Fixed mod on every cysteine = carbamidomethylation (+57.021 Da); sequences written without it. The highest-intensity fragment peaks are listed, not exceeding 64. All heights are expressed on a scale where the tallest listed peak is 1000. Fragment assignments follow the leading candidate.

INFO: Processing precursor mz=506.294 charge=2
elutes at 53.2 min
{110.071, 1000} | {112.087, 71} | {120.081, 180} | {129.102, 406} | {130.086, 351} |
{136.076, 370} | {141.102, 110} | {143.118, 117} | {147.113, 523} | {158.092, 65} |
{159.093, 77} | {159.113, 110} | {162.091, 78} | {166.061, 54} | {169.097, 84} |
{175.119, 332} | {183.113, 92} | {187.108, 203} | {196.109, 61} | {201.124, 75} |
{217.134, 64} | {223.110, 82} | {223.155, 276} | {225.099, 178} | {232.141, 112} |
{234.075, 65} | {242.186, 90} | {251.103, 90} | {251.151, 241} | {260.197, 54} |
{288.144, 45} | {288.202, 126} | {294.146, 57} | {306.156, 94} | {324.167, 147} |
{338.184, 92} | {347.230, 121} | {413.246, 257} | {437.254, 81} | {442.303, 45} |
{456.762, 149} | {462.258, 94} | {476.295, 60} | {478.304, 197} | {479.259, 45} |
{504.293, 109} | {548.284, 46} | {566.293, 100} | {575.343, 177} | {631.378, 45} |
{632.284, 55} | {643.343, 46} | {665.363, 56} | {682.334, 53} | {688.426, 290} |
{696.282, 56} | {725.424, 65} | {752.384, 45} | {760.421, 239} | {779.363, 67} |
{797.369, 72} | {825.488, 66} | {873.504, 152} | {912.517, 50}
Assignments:
ion	m/z
immonium H	110.071
y1-H2O	129.102
y1-NH3	130.086
y1	147.113
a2	159.113
b2-H2O	169.097
internal SL-H2O	183.113
b2	187.108
internal SL	201.124
internal HL-CO	223.155
internal SH	225.099
y2-H2O	242.186
internal HL	251.151
y2	260.197
b3-H2O	306.156
b3	324.167
internal SHL	338.184
y3	347.230
y7++	413.246
b4	437.254
y8++	456.762
y4	462.258
internal HLID	479.259
y5	575.343
b6	665.363
y6	688.426
y7	825.488
y8	912.517
Potential peptides:
#1 VSHLIDSLK, 99%
Bond coverage: 8 of 8
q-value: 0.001
Cleavage: one end was not made by the enzyme
Order not shown by the fragments: none

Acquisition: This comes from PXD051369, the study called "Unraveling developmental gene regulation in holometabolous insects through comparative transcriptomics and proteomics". Sample: Bombyx mori. Conditions of this sample: material: whole animal; time: egg, freshly laid (white); stage: egg. Enzymatic digestion was performed using trypsin. MS/MS on Orbitrap Exploris 480, fragmentation by HCD.